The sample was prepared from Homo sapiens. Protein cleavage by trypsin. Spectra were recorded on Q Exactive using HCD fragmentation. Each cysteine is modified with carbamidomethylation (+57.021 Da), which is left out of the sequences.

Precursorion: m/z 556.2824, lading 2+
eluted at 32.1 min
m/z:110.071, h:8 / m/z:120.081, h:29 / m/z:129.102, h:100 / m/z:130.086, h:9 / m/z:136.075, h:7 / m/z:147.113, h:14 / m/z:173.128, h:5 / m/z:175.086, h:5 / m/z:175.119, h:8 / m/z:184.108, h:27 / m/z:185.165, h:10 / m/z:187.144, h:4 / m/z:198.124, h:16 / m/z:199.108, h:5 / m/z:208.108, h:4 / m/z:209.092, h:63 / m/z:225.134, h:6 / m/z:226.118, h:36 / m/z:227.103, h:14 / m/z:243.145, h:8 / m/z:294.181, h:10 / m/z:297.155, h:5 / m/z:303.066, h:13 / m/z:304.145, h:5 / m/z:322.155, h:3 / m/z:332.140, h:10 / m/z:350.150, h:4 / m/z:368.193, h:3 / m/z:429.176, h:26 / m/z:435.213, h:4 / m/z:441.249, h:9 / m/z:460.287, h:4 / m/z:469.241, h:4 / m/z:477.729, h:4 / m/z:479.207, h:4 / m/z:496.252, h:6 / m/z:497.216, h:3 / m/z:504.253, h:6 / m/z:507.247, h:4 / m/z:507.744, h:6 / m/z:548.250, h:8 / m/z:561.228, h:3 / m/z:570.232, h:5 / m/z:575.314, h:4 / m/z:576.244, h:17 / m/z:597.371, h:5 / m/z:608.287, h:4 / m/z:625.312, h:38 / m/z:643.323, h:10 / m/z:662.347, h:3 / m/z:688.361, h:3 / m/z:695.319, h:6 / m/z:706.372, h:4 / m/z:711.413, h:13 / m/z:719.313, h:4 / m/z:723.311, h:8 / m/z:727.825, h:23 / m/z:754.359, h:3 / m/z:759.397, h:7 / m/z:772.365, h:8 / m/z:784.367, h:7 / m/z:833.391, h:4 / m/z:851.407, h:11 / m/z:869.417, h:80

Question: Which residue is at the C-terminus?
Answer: Residue: lysine (K).

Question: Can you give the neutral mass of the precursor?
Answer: Neutral mass: 1110.550 Da; formula: (m/z − 1.00728) × 2.

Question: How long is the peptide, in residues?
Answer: Residue count: 8.

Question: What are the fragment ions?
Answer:
147.11  y1
294.18  y2
441.25  y3
643.32  y4
772.37  y5
869.42  y6
435.21  y6^2
243.15  b2
469.24  b4
129.10  y1-H2O
130.09  y1-NH3
625.31  y4-H2O
754.36  y5-H2O
851.41  y6-H2O
225.13  b2-H2O
226.12  b2-NH3
429.18  internal PEW[Oxidation]
497.22  internal W[Oxidation]FF
576.24  internal PEW[Oxidation]F
723.31  internal PEW[Oxidation]FF
120.08  F immonium

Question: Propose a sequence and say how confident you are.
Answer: NKPEW[Oxidation]FFK, probability 0.90

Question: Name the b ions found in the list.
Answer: b2 and b4.

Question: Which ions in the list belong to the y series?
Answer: y1, y2, y3, y4, y5 and y6.